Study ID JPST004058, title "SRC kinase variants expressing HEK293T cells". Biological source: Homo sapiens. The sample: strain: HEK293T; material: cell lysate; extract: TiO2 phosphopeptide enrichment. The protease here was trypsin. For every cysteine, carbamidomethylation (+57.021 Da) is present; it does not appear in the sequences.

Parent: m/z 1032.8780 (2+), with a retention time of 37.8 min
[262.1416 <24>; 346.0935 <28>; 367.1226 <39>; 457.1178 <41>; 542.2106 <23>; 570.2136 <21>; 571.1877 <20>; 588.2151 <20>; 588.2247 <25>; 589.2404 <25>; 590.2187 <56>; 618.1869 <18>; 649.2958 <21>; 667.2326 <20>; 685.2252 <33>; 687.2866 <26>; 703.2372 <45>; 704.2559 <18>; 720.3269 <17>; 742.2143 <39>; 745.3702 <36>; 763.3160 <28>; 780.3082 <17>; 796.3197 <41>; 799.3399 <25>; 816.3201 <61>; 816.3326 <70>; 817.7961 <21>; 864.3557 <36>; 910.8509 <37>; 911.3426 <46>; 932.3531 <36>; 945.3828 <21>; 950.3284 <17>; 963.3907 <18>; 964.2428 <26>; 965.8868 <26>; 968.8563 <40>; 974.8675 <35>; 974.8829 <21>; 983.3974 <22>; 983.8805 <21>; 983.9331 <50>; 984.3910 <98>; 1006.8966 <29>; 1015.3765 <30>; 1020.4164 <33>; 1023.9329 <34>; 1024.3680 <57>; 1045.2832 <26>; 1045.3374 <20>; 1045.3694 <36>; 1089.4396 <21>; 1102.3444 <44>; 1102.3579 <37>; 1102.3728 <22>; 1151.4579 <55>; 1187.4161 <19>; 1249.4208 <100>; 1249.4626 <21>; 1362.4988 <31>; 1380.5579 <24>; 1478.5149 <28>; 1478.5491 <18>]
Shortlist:
1. EDDDIDLFGS[Phospho]DNEEEDK [99%]
Formula: C80H118N19O43P | Intensity explained: 35% | Bonds covered: 9 of 16 | Organism: Homo sapiens | Measured neutral mass: 2063.741 Da | Peptide ends: one end was not made by the enzyme | Order not fixed by the main ion series: E1-D2, D3-I5, N12-E15, D16-K17
Peak annotations:
[262.1416 <24> = y2; 346.0935 <28> = ?; 367.1226 <39> = ?; 457.1178 <41> = b4-H2O; 542.2106 <23> = ?; 570.2136 <21> = b5-H2O; 571.1877 <20> = ?; 588.2151 <20> = b5; 588.2247 <25> = ?; 589.2404 <25> = ?; 590.2187 <56> = ?; 618.1869 <18> = ?; 649.2958 <21> = ?; 667.2326 <20> = ?; 685.2252 <33> = b6-H2O; 687.2866 <26> = ?; 703.2372 <45> = b6; 704.2559 <18> = ?; 720.3269 <17> = ?; 742.2143 <39> = ?; 745.3702 <36> = ?; 763.3160 <28> = y6; 780.3082 <17> = ?; 796.3197 <41> = ?; 799.3399 <25> = ?; 816.3201 <61> = b7; 816.3326 <70> = ?; 817.7961 <21> = ?; 864.3557 <36> = ?; 910.8509 <37> = y15^2+; 911.3426 <46> = ?; 932.3531 <36> = ?; 945.3828 <21> = b8-H2O; 950.3284 <17> = ?; 963.3907 <18> = b8; 964.2428 <26> = ?; 965.8868 <26> = ?; 968.8563 <40> = ?; 974.8675 <35> = ?; 974.8829 <21> = ?; 983.3974 <22> = ?; 983.8805 <21> = prec-H3PO4^2+; 983.9331 <50> = ?; 984.3910 <98> = ?; 1006.8966 <29> = ?; 1015.3765 <30> = ?; 1020.4164 <33> = b9; 1023.9329 <34> = ?; 1024.3680 <57> = prec-NH3^2+; 1045.2832 <26> = ?; 1045.3374 <20> = y8; 1045.3694 <36> = ?; 1089.4396 <21> = b10-H3PO4; 1102.3444 <44> = ?; 1102.3579 <37> = y9; 1102.3728 <22> = ?; 1151.4579 <55> = y10-H3PO4; 1187.4161 <19> = b10; 1249.4208 <100> = y10; 1249.4626 <21> = ?; 1362.4988 <31> = y11; 1380.5579 <24> = ?; 1478.5149 <28> = ?; 1478.5491 <18> = ?]